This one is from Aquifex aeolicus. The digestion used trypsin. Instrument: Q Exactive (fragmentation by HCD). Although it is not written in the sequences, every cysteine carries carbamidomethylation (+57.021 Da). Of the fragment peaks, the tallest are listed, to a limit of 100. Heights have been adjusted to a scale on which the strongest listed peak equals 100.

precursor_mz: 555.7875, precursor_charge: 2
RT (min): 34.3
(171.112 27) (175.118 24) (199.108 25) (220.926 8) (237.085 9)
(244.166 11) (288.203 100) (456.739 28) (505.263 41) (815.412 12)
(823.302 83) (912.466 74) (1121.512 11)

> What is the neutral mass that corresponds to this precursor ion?
Applying (m/z − 1.00728) × 2 yields 1109.560 Da.

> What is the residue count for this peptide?
Residue count: 9.

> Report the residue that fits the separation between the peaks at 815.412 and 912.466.
The interval measures 97.054 and matches proline (P), residue mass 97.053.

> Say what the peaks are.
175.12 [y1 +R], 815.41 [y6], 912.47 [y7 +P], 456.74 [y7²⁺], 505.26 [y8²⁺ +P], 199.11 [b2 +TP], 171.11 [a2]

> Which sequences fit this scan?
TPPEHFQVR - firm, 99%

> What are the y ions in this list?
y1, y6, y7 and y8.

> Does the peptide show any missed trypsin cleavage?
No.